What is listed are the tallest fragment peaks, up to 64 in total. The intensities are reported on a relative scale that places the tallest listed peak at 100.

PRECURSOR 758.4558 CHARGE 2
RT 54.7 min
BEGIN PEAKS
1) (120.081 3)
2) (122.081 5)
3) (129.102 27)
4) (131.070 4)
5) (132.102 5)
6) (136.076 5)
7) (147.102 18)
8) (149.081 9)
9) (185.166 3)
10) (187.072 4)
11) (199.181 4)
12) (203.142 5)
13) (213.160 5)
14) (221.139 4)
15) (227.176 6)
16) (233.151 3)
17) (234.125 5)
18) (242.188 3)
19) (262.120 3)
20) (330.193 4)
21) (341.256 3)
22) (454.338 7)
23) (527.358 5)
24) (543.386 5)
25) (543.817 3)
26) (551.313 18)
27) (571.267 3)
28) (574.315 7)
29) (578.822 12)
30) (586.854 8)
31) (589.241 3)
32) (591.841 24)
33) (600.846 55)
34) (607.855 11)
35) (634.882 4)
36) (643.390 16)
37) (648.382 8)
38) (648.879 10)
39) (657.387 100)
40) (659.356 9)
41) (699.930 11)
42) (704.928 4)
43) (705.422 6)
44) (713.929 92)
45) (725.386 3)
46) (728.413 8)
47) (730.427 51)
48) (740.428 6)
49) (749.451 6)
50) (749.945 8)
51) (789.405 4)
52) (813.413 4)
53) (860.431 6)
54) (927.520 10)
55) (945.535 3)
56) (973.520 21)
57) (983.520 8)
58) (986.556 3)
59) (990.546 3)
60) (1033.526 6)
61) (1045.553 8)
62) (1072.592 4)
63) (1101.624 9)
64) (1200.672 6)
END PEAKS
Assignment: NFERNKAIKVIIA
Match confidence: 99%
Elemental formula: C69H118N20O18
Calculated monoisotopic mass: 1514.8933 Da
Mass error: +2.5 ppm
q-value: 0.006
Precursor neutral mass: 1514.897 Da
Fragment assignments: 120.081 = imm(F) | 185.166 = int VI-CO | 199.181 = int II-CO | 203.142 = y2 | 213.160 = int VI | 227.176 = int II | 234.125 = a2 | 242.188 = int IK | 262.120 = b2 | 341.256 = int IKV | 454.338 = int IKVI | 543.386 = y5 | 551.313 = b9(2+) | 591.841 = b10-H2O(2+) | 600.846 = b10(2+) | 648.382 = b11-H2O(2+) | 648.879 = b11-NH3(2+) | 657.387 = b11(2+) | 704.928 = b12-H2O(2+) | 705.422 = b12-NH3(2+) | 713.929 = b12(2+) | 749.451 = prec-H2O(2+) | 749.945 = prec-NH3(2+) | 789.405 = b6 | 860.431 = b7 | 973.520 = b8 | 1101.624 = b9 | 1200.672 = b10

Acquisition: The biological material was derived from Homo sapiens. Sample details: strain: HMy2.C1R transfected with HLA-B*40:02; material: B lymphoblastoid cells; extract: HLA class I-bound peptides (W6/32 immunoaffinity, acid elution). No digest: the peptides were measured without adding a protease. Which instrument and fragmentation? Q Exactive and HCD.